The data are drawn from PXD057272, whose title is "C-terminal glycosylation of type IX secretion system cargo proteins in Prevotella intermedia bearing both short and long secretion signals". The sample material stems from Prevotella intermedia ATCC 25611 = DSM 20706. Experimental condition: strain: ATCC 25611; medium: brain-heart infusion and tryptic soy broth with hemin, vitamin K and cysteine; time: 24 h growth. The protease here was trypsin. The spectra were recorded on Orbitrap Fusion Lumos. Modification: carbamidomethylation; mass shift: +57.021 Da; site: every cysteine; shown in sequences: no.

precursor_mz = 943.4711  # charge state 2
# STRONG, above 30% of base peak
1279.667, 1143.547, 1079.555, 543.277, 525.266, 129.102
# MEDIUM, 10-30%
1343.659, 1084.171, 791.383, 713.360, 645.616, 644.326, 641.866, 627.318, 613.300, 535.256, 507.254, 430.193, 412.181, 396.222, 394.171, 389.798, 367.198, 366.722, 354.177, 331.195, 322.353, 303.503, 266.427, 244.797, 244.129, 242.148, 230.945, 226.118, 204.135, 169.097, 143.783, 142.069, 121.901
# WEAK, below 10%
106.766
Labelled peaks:
204.135 y2
367.198 y3
627.318 y5
1143.547 y10
1343.659 y12
430.193 b4
543.277 b5
644.326 b6
129.102 y1-18
1079.555 y10-64
613.300 y11-17^2
1279.667 y12-64
412.181 b4-18
525.266 b5-18
169.097 int. PA
226.118 int. PAG
244.129 int. N(+0.98)K
354.177 int. PAGQ
Suggested sequence: EGN(+0.98)KITVPAGQYIM(+15.99)YGK
Estimated probability: 85%
Alternatives: none in contention
Modifications: deamidation on N3 and oxidation on M14
Elemental formula: C84H132N20O27S
Theoretical neutral mass: 1884.9292 Da
Error: -0.8 ppm
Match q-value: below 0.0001
Observed mass: 1884.928 Da